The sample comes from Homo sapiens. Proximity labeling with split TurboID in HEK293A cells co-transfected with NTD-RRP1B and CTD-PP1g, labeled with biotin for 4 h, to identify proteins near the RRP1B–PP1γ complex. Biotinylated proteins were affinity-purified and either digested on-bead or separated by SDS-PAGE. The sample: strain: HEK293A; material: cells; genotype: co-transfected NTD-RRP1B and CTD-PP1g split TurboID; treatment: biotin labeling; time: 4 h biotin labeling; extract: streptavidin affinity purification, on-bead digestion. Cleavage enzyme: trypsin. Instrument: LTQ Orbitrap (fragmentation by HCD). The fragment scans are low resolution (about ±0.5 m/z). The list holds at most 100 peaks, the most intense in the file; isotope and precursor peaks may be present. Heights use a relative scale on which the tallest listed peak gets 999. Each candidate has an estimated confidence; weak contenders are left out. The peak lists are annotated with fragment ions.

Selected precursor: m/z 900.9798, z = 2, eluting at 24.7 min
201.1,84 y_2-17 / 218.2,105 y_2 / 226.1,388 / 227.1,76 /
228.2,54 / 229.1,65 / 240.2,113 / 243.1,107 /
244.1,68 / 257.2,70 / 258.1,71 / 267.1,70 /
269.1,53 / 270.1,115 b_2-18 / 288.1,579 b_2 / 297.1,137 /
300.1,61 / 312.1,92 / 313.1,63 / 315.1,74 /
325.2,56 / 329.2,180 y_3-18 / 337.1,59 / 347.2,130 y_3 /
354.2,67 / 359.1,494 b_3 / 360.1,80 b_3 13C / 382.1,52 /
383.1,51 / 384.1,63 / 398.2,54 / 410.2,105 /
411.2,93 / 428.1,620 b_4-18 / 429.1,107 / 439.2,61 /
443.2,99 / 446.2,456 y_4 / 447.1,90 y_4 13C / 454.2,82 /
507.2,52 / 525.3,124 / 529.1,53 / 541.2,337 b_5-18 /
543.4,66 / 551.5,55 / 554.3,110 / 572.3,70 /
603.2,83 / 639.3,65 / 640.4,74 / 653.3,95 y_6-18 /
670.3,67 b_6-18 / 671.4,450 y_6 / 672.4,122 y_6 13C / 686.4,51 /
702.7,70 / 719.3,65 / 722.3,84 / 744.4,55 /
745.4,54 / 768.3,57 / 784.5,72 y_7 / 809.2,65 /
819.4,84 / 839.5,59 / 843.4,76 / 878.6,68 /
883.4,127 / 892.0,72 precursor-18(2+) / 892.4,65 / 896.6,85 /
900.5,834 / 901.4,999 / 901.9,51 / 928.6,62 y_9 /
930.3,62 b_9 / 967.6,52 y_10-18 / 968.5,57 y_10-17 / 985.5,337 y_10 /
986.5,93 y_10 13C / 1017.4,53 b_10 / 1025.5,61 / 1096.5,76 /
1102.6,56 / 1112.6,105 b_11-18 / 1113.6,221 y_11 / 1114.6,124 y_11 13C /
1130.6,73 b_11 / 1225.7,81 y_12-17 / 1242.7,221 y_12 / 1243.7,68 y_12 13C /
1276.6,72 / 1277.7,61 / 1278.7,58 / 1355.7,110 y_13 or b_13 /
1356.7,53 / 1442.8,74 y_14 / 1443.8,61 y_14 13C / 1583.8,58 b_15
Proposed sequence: [+27.9949]-MQASIEKGGSLPKVEAK (medium)
Measured neutral mass: 1799.945 Da